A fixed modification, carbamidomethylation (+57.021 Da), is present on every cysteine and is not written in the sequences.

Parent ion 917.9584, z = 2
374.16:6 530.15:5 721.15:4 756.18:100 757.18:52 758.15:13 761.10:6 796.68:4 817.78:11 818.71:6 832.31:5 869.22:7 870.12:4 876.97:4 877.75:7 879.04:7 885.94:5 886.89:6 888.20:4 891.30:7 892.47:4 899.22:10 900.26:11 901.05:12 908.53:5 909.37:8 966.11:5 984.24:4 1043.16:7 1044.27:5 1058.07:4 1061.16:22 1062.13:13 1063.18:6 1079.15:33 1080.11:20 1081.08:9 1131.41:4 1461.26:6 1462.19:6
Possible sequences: {"TVLSSDTM(ox)DIPEGVNIK": "99%"}
Modified residues: oxidation on M8
Theoretical neutral mass: 1833.9030 Da
Precursor error: -0.4 ppm
Cleavages seen: 8 of 16
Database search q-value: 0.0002
Observed mass: 1833.902 Da
Ions assigned:
y7	756.18
y7 M+1	757.18
b10	1079.15
b10-H2O	1061.16
b10 M+1	1080.11
b10-H2O M+1	1062.13
y15++	817.78
y8	869.22
y3	374.16
b14 M+1	1462.19
b14	1461.26
y14++	761.10
b9	966.11
y5	530.15
y8 M+1	870.12
y10	1131.41
y9	984.24

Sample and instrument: Proteins were subjected to digestion with trypsin. Spectra were acquired by CID fragmentation. MS2 resolution: low (0.5 m/z tolerance).